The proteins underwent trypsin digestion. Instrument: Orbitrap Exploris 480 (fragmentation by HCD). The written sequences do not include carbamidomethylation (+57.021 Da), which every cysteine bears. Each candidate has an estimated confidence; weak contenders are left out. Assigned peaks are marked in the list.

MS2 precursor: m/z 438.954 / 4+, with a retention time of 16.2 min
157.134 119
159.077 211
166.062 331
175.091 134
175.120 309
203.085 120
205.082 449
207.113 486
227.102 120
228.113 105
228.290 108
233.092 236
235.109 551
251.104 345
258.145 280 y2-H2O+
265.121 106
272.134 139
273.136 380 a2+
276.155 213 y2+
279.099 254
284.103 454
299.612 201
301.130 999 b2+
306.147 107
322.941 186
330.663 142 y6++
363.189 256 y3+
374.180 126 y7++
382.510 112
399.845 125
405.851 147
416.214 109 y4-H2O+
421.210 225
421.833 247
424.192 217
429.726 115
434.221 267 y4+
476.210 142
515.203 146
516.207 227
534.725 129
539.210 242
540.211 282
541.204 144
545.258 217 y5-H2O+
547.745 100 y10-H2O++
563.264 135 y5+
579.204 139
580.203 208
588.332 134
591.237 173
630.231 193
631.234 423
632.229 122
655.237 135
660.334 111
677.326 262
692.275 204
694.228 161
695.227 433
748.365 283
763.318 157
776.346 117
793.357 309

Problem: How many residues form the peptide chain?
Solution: Residue count: 15.

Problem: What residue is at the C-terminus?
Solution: K, lysine.

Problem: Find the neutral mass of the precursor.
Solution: First m/z − 1.00728, then × 4: 1751.787 Da.

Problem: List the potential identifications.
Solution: YHPDKNHNSPEASEK (confidence 99%)

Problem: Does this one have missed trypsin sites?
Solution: 1 in total, after K5.

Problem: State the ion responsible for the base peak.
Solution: Identity of m/z 301.130: b2+ - the first 2 residues (YH), charge 1+.

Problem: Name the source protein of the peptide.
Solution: J domain-containing protein (100302620, A0A8R2C6Y1), residues 39 to 53.

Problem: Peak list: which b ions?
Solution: b2.